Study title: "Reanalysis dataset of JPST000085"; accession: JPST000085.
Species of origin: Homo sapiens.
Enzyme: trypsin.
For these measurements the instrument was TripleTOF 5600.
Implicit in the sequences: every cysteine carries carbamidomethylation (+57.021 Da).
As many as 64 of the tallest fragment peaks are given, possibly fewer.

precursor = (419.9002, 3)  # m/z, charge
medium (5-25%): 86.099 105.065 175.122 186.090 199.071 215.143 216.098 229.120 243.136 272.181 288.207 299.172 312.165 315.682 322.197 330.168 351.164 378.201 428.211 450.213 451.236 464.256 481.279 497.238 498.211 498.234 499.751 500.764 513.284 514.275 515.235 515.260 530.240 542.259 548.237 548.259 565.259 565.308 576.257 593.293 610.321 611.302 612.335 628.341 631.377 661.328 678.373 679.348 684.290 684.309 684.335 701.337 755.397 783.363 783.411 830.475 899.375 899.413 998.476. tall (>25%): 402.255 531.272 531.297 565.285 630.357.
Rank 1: GQLESIVENIR
Conf.: 0.99
Alternative assignments: none close
Modifications: none | Chemical formula: C53H92N16O19 | Calculated monoisotopic mass: 1256.6725 Da | Precursor error: +5.0 ppm | Cleavages seen: 9 of 10 | Source protein: ATP-dependent 6-phosphofructokinase, liver type (PFKL, P17858) | Location: 475-485 | Protein's organism: Homo sapiens | Neutral mass: 1256.679 Da | Residues the ladder does not order: G1-Q2
Identified fragments:
- immonium L/I, 86.10
- y1, 175.12
- b2, 186.09
- y2, 288.21
- b3, 299.17
- y5^2, 315.68
- internal-LES, 330.17
- y3, 402.26
- b4, 428.21
- b5-H2O, 497.24
- b5-NH3, 498.21
- y4-H2O, 513.28
- y4-NH3, 514.28
- b5, 515.26
- y4, 531.30
- b6-H2O, 610.32
- b6-NH3, 611.30
- y5-H2O, 612.34
- b6, 628.34
- y5, 630.36
- y7, 830.48